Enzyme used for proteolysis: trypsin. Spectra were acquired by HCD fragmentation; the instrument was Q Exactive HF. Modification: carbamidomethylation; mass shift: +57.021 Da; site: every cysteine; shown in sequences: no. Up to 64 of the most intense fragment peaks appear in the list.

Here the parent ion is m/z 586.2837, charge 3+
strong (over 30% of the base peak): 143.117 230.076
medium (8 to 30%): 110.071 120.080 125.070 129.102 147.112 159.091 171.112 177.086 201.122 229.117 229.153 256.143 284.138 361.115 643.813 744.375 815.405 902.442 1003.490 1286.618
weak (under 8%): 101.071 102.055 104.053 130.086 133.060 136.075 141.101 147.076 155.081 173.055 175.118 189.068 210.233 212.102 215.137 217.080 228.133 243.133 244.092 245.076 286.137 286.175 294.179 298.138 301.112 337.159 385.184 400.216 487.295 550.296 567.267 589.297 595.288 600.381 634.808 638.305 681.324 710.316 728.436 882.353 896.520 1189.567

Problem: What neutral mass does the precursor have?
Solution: Applying (m/z − 1.00728) × 3 yields 1755.829 Da.

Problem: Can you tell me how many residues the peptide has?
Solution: It has 18 residues.

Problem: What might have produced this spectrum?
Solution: GLDGGAPWTSAGHANAFK
Confidence: almost certain

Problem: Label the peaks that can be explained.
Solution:
m/z 110.071: immonium H
m/z 120.080: immonium F
m/z 129.102: y1-18
m/z 130.086: y1-17
m/z 143.117: a2
m/z 147.112: y1
m/z 159.091: immonium W
m/z 171.112: b2
m/z 173.055: int. DG
m/z 201.122: int. LD-28
m/z 229.117: int. LD
m/z 230.076: int. DGG
m/z 256.143: int. PW-28
m/z 284.138: int. PW
m/z 286.137: b3
m/z 294.179: y2
m/z 301.112: int. DGGA
m/z 337.159: int. AGHA
m/z 385.184: int. PWT
m/z 550.296: y5
m/z 595.288: y11^2+
m/z 634.808: y12-18^2+
m/z 643.813: y12^2+
m/z 744.375: y7
m/z 815.405: y8
m/z 902.442: y9
m/z 1003.490: y10
m/z 1189.567: y11
m/z 1286.618: y12

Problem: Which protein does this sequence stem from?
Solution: Profilin (LOC116295971, A0A6P8HWP0, Actinia tenebrosa), residues 30 to 47.

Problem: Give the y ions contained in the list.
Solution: y1, y2, y5, y7, y8, y9, y10, y11 and y12.

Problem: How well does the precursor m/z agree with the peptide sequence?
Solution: From the calculated m/z, 586.2849, an error of -2.1 ppm follows.

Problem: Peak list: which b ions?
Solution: b2 and b3.